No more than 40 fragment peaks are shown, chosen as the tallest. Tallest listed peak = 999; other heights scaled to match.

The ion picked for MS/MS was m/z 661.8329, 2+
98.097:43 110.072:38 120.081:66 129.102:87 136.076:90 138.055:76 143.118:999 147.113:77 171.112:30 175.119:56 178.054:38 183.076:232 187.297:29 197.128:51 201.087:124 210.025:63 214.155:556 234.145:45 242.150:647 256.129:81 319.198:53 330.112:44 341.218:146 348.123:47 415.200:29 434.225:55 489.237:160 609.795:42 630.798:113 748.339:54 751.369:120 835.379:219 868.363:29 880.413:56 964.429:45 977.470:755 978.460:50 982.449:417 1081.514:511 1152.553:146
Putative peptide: (cam)-IAVFSENADTAK
Conf.: moderate, 80%
Other contenders: other, very low, 20%
Observed mass: 1321.651 Da
Labelled peaks:
imm F 120.08
y1-H2O 129.10
a1 143.12
y1 147.11
b1 171.11
a2 214.16
b2 242.15
y3 319.20
b3 341.22
y4 434.23
y8 835.38
y9-H2O 964.43
y9 982.45
y10 1081.51
y11 1152.55

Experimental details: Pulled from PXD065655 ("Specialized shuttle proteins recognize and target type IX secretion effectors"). The sample derives from Flavobacterium johnsoniae. Sample conditions: strain: CJ1827 (streptomycin-resistant derivative of ATCC 17061); material: cell lysate; medium: Casitone Yeast Extract (CYE); extract: anti-GFP co-immunoprecipitation after DSSO cross-linking. Digested with trypsin. Spectrometer: Q Exactive Plus. The software merged each recognised isotope cluster into one peak at charge 1.